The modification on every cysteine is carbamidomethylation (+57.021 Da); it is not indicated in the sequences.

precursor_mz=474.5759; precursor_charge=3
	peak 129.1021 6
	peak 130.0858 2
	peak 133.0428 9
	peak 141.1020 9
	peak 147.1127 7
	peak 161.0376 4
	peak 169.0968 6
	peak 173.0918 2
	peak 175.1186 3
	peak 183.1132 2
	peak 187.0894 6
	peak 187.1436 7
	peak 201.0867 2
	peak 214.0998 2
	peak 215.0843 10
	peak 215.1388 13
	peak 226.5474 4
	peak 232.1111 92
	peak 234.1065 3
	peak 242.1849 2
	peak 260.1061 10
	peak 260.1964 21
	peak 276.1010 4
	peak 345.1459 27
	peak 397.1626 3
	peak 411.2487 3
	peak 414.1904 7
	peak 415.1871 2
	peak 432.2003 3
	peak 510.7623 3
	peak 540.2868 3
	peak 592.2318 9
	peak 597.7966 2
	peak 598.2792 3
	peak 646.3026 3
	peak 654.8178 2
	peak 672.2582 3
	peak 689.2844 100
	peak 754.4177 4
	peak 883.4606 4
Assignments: 175.1186 [y1]; 411.2487 [y3]; 540.2868 [y4]; 754.4177 [y6]; 883.4606 [y7]; 510.7623 [y8^2]; 597.7966 [y10^2]; 654.8178 [y11^2]; 646.3026 [y11-NH3^2]
Sequence: LNSSHETIEVHR - 0.90
Mods: none
Formula: C59H96N20O21
Theoretical neutral mass: 1420.7059 Da
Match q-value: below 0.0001
Source protein: Pyruvate kinase (Ferpe_1273, H9UCW0)
Position in protein: 33-44
Species: Fervidobacterium pennivorans
Residues the ladder does not order: T7-I8, V10-H11

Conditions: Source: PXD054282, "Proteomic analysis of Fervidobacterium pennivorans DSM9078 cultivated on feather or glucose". Sample organism: Fervidobacterium pennivorans DSM 9078. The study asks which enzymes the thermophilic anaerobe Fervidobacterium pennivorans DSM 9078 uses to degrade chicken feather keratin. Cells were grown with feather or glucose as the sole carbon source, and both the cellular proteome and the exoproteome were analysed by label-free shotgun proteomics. Conditions of this sample: strain: DSM 9078; genome: CP003260. The digest was prepared with trypsin. Instrument used: Orbitrap Exploris 480.